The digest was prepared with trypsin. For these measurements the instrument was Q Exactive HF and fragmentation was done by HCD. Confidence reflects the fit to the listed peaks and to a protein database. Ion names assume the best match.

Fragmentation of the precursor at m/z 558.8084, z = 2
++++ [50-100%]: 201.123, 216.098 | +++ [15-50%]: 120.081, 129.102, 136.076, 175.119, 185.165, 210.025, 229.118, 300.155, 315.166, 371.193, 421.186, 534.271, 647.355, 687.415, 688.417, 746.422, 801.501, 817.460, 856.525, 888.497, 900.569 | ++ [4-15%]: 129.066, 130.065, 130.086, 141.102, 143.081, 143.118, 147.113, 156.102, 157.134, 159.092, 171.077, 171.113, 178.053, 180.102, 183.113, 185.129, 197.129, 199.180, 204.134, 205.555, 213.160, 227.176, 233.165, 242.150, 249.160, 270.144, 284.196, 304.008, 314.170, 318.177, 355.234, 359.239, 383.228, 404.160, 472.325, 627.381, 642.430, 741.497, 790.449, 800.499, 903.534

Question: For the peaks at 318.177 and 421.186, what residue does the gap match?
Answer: The residue mass of cysteine (C) is 103.009, which matches the gap of 103.009.

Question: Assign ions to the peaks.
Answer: 201.123 = a2, 229.118 = b2, 300.155 = b3, 647.355 = y6, 129.102 = y1-H2O, 421.186 = y4, 888.497 = y9, 534.271 = y5, 371.193 = b4, 746.422 = y7, 817.460 = y8, 242.150 = internal AAV, 147.113 = y1, 318.177 = y3, 130.086 = y1-NH3, 355.234 = internal IAAV, 404.160 = y4-NH3, 204.134 = y2, 284.196 = internal AVL

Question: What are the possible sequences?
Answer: DIAAVLICNGK - near certain

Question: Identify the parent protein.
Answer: NACHT, LRR and PYD domains-containing protein 9 (NLRP9, Q7RTR0), residues 847 to 857.